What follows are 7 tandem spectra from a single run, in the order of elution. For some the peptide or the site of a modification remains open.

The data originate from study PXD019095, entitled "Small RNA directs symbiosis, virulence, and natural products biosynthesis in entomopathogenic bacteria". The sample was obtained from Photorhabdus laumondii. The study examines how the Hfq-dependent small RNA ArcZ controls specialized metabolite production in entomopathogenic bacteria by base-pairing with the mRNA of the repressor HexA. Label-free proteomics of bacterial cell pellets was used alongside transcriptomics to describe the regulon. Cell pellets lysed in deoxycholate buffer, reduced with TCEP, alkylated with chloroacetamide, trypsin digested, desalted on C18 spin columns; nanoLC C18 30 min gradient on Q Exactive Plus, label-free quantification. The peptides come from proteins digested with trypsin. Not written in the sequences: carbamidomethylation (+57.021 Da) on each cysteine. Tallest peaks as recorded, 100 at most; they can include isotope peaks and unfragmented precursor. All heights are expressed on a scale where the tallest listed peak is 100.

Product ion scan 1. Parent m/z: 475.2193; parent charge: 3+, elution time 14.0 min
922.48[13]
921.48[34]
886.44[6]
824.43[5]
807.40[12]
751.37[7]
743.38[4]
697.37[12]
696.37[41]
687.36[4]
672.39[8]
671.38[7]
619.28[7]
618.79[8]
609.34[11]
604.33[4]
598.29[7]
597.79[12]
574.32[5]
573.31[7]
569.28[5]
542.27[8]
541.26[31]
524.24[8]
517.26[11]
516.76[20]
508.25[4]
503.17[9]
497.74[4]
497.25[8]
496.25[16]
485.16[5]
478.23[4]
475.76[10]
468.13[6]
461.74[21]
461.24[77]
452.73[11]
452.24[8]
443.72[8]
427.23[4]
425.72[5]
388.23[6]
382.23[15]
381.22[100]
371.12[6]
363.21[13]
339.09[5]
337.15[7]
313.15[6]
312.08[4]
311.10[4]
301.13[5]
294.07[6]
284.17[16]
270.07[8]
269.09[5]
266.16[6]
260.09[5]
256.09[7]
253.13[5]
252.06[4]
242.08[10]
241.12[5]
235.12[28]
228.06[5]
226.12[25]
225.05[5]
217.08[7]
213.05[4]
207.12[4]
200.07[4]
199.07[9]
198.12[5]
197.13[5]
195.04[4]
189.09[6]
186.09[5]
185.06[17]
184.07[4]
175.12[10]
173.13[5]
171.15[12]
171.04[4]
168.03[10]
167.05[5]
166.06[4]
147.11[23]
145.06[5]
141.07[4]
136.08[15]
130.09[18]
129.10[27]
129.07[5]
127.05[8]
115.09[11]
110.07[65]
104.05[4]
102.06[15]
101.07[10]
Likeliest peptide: none found

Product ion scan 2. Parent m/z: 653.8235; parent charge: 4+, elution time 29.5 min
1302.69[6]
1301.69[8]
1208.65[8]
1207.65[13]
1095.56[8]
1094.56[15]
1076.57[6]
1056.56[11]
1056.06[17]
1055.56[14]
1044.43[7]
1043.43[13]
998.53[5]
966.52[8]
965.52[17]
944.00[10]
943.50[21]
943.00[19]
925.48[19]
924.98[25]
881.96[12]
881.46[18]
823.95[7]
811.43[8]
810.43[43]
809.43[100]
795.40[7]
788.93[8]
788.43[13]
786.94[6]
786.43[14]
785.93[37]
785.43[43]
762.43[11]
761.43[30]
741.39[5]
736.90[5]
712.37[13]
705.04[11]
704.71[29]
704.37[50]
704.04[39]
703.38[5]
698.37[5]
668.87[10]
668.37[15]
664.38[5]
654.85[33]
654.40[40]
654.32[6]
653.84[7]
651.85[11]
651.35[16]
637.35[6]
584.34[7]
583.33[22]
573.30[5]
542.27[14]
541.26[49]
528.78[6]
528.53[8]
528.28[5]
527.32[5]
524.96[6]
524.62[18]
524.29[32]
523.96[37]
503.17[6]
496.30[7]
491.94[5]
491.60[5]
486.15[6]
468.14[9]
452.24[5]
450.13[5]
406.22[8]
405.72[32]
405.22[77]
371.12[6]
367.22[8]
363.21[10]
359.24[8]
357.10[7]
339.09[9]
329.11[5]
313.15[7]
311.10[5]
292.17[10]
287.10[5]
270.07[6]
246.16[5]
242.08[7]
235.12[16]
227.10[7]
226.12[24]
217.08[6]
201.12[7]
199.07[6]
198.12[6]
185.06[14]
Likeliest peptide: unassigned

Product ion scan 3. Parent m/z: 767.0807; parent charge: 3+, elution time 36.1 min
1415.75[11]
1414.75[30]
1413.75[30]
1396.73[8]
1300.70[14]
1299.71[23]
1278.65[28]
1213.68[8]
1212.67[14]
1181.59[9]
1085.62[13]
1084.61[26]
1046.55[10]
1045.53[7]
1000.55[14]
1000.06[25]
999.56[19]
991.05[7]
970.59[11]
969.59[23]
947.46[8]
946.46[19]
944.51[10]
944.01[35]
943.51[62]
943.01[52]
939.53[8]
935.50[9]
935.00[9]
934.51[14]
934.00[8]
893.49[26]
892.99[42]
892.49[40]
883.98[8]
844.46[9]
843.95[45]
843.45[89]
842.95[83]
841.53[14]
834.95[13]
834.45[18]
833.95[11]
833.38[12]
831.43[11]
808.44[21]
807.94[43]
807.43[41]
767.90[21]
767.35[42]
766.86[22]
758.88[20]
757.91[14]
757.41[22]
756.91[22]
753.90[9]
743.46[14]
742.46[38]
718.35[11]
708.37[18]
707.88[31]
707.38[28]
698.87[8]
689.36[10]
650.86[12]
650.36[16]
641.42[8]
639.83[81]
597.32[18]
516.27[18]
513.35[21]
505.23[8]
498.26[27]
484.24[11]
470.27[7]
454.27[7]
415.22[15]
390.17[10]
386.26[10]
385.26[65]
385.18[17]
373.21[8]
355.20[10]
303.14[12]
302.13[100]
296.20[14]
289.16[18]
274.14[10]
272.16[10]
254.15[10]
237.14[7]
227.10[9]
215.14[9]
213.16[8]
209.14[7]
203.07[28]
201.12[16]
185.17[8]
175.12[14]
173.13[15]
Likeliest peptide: unknown

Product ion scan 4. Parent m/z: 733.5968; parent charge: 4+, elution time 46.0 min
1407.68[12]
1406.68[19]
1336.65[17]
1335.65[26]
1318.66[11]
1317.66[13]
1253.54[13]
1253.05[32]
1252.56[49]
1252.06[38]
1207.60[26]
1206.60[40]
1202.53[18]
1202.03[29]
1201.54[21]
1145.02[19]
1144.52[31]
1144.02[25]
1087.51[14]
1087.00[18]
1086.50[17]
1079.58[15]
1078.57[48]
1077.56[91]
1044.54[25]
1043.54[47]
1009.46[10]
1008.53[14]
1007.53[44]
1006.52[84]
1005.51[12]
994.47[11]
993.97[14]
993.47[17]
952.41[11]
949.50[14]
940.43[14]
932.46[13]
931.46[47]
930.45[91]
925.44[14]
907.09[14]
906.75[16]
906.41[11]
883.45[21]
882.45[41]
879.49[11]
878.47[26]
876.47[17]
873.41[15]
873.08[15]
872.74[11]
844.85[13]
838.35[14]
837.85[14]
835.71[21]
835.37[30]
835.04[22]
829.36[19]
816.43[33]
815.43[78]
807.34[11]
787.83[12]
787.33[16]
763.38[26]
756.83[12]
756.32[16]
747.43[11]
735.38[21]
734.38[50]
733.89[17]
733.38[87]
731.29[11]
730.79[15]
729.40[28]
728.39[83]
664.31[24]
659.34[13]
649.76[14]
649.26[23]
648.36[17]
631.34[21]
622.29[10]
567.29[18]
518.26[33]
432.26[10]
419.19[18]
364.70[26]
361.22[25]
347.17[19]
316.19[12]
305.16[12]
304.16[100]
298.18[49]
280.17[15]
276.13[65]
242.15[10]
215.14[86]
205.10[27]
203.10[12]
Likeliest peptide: no confident match

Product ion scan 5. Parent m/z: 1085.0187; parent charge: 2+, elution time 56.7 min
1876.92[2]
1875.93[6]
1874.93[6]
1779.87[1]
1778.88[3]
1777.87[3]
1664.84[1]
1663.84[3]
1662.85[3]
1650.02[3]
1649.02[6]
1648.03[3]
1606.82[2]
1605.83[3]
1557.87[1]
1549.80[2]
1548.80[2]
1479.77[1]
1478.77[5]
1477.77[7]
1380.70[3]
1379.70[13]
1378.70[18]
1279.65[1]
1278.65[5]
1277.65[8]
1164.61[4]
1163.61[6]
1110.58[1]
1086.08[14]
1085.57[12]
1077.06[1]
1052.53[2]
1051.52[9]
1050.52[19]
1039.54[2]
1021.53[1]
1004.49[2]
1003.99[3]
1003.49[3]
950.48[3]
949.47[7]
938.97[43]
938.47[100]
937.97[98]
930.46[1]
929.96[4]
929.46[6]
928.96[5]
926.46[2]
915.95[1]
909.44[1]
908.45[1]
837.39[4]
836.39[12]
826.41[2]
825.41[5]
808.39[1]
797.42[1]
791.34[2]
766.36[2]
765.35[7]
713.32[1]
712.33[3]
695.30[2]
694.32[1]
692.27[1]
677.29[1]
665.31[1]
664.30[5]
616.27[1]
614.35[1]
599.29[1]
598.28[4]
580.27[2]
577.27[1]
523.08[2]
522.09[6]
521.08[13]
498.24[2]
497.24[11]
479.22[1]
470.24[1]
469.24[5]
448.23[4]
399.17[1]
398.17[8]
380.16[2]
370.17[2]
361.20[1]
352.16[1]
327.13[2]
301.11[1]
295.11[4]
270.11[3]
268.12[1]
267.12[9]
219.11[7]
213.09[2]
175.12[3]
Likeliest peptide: unidentified

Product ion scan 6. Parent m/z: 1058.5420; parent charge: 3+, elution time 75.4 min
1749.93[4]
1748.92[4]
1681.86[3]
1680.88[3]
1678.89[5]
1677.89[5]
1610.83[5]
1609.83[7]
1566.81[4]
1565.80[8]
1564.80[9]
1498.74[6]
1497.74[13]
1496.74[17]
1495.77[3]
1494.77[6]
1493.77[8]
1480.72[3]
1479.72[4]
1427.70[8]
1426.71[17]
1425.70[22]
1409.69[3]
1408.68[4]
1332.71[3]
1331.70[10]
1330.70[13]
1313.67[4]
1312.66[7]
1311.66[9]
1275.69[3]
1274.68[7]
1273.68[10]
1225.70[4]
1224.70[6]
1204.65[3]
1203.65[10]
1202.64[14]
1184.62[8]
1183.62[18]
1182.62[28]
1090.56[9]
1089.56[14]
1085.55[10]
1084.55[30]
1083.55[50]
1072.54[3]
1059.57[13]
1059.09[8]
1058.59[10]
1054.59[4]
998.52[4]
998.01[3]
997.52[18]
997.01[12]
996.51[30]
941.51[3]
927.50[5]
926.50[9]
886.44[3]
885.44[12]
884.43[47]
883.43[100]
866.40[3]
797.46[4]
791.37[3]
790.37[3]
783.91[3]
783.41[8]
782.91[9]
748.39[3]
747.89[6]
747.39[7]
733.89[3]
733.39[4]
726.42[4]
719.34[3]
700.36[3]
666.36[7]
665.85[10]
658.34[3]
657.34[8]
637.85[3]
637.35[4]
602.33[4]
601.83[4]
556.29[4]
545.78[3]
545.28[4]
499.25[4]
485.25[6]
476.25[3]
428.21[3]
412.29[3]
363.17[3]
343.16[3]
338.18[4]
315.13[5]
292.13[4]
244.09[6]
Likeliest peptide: no confident match

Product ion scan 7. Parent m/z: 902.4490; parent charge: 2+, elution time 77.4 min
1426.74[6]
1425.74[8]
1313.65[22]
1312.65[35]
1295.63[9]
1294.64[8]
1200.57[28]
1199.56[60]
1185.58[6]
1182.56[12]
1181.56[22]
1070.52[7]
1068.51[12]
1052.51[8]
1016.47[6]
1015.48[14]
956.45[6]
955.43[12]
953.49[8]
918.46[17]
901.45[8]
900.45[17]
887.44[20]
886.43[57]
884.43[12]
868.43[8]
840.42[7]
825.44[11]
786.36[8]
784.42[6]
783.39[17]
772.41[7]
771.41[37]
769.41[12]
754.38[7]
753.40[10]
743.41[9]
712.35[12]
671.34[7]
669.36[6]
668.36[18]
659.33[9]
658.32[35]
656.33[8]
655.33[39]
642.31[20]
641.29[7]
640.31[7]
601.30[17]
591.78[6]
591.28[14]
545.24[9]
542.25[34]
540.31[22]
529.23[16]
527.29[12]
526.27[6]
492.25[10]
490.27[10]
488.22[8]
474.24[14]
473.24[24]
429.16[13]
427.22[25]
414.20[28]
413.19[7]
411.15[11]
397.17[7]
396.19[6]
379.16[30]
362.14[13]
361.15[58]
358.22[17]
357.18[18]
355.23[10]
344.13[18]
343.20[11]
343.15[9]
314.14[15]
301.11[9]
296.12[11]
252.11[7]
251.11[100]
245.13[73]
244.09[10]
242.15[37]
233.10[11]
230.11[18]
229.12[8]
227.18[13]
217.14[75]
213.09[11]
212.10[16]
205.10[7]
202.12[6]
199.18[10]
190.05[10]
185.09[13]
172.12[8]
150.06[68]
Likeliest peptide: no reliable match